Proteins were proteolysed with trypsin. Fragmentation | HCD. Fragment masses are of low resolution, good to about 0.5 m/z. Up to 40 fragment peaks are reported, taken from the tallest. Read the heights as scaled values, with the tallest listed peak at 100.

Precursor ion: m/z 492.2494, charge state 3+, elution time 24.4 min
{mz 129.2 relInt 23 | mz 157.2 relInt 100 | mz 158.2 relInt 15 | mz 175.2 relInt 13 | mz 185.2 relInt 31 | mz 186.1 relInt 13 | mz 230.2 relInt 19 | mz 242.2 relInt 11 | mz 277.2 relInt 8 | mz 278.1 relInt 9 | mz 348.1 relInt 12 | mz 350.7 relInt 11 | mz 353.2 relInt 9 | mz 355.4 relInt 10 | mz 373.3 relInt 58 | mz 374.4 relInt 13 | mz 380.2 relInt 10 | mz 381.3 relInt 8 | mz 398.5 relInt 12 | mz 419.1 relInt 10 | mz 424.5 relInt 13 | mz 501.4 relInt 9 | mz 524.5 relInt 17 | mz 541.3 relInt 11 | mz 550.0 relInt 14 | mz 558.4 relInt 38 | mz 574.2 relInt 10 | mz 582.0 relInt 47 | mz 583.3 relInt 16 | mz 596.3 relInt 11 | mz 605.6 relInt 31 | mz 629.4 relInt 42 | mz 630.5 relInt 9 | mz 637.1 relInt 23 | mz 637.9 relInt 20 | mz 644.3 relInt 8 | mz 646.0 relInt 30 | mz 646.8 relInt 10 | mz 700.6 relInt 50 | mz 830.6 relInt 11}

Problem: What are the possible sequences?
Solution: ALQDAM[Oxidation]EAAGKPTR
Certainty: firm, 99%

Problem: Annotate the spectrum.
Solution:
| m/z | ion |
|---|---|
| 157.2 | a2+ or y1-H2O+ |
| 175.2 | y1+ |
| 185.2 | b2+ |
| 350.7 | y7++ |
| 373.3 | y3+ |
| 374.4 | y3+ isotope |
| 501.4 | y4+ |
| 524.5 | y10++ |
| 558.4 | y5+ |
| 582.0 | y11++ |
| 629.4 | y6+ |
| 630.5 | y6+ isotope |
| 646.0 | y12++ |
| 700.6 | y7+ |

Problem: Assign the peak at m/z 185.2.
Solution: The peak at m/z 185.2 is assigned to b2+, which represents the first 2 residues (AL), charge 1+.

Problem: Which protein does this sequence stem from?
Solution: Uridylate kinase (pyrH, Q9RU81), residues 91 to 104.

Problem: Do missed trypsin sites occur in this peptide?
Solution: No.

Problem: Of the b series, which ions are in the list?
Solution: b2.